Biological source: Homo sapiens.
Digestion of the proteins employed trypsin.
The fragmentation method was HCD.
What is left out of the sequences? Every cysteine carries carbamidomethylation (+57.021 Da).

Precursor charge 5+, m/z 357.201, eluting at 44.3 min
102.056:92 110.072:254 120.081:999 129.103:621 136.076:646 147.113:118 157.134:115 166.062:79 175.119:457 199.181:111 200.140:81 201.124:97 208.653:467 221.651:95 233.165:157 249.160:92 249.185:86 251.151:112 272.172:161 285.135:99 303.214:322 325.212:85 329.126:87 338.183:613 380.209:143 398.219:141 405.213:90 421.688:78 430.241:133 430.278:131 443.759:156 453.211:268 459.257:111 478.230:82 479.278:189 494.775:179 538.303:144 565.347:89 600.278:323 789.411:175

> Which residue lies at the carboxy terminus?
Arginine [R].

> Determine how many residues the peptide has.
Its length is 14 residues.

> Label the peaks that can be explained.
120.08 -> imm F, 136.08 -> imm Y, 208.65 -> y3^2, 175.12 -> y1, 303.21 -> y2, 494.78 -> y8^2, 789.41 -> y6, 459.26 -> y7^2, 102.06 -> imm E, 405.21 -> b3, 200.14 -> y3-17^2

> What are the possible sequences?
FKELYLAKEEDLKR (prob. 0.99)

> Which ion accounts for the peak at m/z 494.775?
Ion: y8^2. m/z: 494.775. Corresponds to the last 8 residues (AKEEDLKR), charge 2+.

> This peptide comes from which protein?
Rab GTPase-binding effector protein 1 (RABEP1, Q15276), residues 46 to 59.

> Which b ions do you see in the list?
b3.